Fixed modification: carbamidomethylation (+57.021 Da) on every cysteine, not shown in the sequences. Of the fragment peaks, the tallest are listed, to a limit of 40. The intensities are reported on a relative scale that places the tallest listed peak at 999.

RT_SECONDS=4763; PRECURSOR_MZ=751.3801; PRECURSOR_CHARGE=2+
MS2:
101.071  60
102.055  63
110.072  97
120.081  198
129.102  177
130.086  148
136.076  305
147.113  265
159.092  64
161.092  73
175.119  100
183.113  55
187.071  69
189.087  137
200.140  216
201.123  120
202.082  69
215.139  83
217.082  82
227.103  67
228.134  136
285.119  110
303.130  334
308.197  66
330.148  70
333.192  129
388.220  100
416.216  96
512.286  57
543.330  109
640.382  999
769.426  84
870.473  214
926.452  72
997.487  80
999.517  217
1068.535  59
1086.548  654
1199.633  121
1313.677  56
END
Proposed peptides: {"TSNLSETEPPLWK": "99%"}
Modifications: none
Calculated monoisotopic mass: 1500.7460 Da
Matched intensity: 81%
Bond coverage: 10 of 12
Protein match: Protein LEG1 homolog (LEG1, Q6P5S2)
Residues: 22-34
Measured neutral mass: 1500.746 Da
Order not shown by the fragments: T1-S2, P10-L11
Fragment ions: [(102.055, "immonium E"), (129.102, "y1-H2O"), (130.086, "y1-NH3"), (147.113, "y1"), (159.092, "immonium W"), (161.092, "a2"), (183.113, "internal LS-H2O"), (189.087, "b2"), (200.140, "internal NL-CO"), (201.123, "internal LS"), (202.082, "internal SN"), (217.082, "internal SE"), (227.103, "internal EP"), (228.134, "internal NL"), (285.119, "b3-H2O"), (303.130, "b3"), (308.197, "internal PPL"), (333.192, "y2"), (388.220, "a4"), (416.216, "b4"), (543.330, "y4"), (640.382, "y5"), (769.426, "y6"), (870.473, "y7"), (999.517, "y8"), (1068.535, "y9-H2O"), (1086.548, "y9"), (1199.633, "y10"), (1313.677, "y11")]

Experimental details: The sample originates from Homo sapiens. Experimental condition: material: saliva; clinical group: healthy; fraction: 4. The experiment used HCD for fragmentation.